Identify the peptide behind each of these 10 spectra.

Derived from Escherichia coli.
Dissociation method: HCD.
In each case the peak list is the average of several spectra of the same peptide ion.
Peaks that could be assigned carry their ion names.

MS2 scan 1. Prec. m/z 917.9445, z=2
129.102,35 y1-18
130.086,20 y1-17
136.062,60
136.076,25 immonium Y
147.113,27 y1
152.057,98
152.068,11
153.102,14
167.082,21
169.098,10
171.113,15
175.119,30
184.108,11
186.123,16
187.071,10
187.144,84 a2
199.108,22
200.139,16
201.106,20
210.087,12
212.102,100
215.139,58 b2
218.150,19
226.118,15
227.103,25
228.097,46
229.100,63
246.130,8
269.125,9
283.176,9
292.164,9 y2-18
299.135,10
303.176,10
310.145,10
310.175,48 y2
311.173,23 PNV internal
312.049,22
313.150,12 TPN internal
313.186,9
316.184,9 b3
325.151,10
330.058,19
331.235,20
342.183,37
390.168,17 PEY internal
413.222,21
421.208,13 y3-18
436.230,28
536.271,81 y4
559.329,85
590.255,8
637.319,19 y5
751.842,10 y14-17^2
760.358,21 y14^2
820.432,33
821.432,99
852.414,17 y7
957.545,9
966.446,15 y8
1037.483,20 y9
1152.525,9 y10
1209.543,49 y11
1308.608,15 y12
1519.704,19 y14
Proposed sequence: TLTPNVGDANSQTPEYK 99%
Formula: C78H123N21O30 | Theoretical neutral mass: 1833.8745 Da | Cleavages seen: 12 of 16 | Source protein: Formate dehydrogenase, nitrate-inducible, major subunit (fdnG, P24183)

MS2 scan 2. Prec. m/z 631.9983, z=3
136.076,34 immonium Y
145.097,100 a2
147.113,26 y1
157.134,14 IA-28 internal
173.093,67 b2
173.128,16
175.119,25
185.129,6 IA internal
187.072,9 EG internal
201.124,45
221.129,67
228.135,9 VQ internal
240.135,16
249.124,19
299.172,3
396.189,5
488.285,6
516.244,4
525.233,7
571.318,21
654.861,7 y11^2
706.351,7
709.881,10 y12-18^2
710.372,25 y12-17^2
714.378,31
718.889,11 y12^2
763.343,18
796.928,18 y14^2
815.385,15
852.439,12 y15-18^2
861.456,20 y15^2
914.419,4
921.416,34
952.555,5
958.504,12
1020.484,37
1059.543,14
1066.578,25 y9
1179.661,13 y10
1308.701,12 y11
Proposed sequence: TAEGVQEIDYKDIATLK 90%
Formula: C83H136N20O30 | Theoretical neutral mass: 1892.9731 Da | Cleavages seen: 7 of 16 | Source protein: Small ribosomal subunit protein bS18 (rpsR, P0A7T7)

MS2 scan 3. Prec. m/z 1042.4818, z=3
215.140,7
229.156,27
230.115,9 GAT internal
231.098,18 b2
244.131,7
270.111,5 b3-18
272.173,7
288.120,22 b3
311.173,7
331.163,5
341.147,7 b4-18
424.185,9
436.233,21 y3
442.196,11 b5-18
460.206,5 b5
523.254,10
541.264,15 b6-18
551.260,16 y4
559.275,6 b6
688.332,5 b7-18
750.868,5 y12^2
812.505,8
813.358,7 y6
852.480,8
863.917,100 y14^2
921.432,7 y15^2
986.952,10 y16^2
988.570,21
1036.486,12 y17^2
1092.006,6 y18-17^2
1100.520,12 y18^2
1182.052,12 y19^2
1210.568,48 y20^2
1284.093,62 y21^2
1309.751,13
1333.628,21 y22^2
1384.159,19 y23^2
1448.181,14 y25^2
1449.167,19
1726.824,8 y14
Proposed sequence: TEGATVFGYQVMDPERFGVVEFDDNFR 99%
Formula: C140H201N35O45S | Theoretical neutral mass: 3124.4237 Da | Cleavages seen: 16 of 26 | Source protein: Glucose-1-phosphate thymidylyltransferase 2 (rffH, P61887)

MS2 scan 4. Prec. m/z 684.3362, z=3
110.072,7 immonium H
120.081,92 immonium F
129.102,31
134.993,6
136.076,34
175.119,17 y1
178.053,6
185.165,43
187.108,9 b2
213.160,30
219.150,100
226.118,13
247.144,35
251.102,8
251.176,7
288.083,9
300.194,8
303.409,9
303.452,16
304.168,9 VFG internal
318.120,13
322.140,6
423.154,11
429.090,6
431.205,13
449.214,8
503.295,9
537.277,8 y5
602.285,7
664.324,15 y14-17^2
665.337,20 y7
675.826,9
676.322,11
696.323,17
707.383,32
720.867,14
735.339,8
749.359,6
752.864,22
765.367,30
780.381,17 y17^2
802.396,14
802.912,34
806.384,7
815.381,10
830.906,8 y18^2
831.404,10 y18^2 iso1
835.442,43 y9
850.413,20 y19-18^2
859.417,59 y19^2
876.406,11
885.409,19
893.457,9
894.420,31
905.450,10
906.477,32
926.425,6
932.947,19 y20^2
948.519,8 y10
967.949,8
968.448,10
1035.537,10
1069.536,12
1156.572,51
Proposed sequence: SVFGTGGTGDHSLGLGASAFGR 90%
Formula: C88H135N27O30 | Theoretical neutral mass: 2049.9868 Da | Cleavages seen: 9 of 21

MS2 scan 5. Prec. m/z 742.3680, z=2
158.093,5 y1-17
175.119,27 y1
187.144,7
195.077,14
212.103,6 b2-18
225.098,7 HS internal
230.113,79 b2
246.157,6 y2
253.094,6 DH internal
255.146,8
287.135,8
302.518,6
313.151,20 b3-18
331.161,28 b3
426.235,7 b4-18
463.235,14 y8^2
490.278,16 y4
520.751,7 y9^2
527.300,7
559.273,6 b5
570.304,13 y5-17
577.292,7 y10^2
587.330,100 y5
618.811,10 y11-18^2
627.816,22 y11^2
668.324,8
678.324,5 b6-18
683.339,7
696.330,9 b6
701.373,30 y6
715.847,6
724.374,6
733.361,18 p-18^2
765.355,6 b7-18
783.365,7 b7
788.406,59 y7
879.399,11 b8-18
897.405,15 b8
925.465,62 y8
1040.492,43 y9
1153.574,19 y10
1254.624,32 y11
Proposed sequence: TQTLDHSNPPFAR 99%
Formula: C64H98N20O21 | Theoretical neutral mass: 1482.7215 Da | Cleavages seen: 10 of 12 | Source protein: Propionate--CoA ligase (prpE, P77495)

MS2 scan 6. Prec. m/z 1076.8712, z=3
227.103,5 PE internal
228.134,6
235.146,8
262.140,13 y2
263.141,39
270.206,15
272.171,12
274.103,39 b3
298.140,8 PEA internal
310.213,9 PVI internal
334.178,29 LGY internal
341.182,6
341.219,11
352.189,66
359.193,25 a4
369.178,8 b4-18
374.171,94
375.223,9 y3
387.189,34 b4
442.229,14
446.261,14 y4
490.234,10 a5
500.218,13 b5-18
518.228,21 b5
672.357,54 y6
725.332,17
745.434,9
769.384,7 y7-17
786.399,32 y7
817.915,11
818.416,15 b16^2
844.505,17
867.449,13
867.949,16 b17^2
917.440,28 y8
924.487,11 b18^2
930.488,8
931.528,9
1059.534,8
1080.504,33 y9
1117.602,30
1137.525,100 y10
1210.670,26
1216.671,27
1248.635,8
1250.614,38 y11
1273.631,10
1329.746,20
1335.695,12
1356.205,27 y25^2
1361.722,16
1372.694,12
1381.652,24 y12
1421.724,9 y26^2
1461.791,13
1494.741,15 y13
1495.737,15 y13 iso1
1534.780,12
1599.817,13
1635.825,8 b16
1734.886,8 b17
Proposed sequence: TDGLMPVIVQ[+0.9840]HAVSGEVLMLGYMNPEALDK 99%
Formula: C142H230N34O45S3 | Theoretical neutral mass: 3227.5916 Da | Cleavages seen: 15 of 29 | Source protein: Histidine biosynthesis bifunctional protein HisIE (hisI, P06989)

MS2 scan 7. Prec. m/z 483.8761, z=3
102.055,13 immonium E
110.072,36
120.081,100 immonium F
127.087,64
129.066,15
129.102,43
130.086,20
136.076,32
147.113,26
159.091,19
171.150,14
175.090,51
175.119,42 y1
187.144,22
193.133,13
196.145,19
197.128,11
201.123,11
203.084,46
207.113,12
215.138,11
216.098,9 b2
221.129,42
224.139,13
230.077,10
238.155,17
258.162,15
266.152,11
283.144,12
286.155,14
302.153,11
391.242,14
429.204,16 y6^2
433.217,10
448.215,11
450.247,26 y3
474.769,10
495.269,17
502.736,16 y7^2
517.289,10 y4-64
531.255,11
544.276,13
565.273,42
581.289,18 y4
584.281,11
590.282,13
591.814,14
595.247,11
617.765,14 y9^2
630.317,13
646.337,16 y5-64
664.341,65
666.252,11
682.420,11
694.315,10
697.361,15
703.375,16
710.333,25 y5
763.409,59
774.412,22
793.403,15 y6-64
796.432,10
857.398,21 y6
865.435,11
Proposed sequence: TNDDFFEMM[+15.9949]KR 95%
Formula: C61H92N16O21S2 | Theoretical neutral mass: 1448.6064 Da | Cleavages seen: 7 of 10 | Source protein: Transcription termination factor Rho (rho, P0AG30)

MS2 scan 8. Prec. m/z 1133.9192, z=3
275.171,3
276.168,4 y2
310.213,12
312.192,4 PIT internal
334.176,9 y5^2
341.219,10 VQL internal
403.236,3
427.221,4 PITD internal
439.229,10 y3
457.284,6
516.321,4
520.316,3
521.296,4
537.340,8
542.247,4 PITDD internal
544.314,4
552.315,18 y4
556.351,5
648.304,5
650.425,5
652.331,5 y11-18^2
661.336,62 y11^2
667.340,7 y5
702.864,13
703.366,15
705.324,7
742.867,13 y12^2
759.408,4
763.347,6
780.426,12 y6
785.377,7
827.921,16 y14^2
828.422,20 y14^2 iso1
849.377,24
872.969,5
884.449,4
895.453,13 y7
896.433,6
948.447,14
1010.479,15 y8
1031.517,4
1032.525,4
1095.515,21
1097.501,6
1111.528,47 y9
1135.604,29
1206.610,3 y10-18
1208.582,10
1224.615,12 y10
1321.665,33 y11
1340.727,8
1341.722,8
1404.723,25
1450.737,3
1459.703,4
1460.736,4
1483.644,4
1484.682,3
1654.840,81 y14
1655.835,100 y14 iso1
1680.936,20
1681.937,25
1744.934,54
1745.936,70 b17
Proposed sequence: SVENGAYKAQGVQLTAKLGYPITDDLDIYTR 90%
Formula: C151H239N39O50 | Theoretical neutral mass: 3398.7358 Da | Cleavages seen: 12 of 30 | Source protein: Outer membrane protein A (ompA, P0A910)

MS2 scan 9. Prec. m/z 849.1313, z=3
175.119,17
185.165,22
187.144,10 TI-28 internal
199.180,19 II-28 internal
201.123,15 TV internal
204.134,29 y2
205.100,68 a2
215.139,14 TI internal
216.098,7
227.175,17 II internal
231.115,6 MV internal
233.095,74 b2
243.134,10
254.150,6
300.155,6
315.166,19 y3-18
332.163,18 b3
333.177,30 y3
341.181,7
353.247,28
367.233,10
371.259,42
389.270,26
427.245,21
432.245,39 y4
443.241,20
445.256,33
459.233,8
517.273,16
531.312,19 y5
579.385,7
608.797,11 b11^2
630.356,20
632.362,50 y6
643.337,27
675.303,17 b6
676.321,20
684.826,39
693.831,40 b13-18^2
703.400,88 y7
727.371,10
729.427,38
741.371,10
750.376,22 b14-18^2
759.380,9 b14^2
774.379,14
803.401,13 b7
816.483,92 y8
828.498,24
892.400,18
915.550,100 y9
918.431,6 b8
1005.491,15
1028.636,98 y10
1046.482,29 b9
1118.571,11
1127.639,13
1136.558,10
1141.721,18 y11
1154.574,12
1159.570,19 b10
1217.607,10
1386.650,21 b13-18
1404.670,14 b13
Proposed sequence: TMVDDLKN[+0.9840]QLGSTIIVLATVVEGK 99%
Formula: C111H193N27O38S | Theoretical neutral mass: 2544.3721 Da | Cleavages seen: 18 of 23 | Source protein: Alanine--tRNA ligase (alaS, P00957)

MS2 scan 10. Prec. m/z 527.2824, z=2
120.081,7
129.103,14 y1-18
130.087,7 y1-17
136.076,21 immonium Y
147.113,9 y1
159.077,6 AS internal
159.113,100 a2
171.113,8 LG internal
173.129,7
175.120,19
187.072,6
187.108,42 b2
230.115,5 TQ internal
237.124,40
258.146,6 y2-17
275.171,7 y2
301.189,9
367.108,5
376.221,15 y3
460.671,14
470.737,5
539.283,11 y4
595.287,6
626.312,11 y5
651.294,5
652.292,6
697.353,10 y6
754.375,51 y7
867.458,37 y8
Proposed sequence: SVLGASYTQK 99%
Formula: C46H76N12O16 | Theoretical neutral mass: 1052.5502 Da | Cleavages seen: 8 of 9 | Source protein: Phospholipase A1 (pldA, P0A921)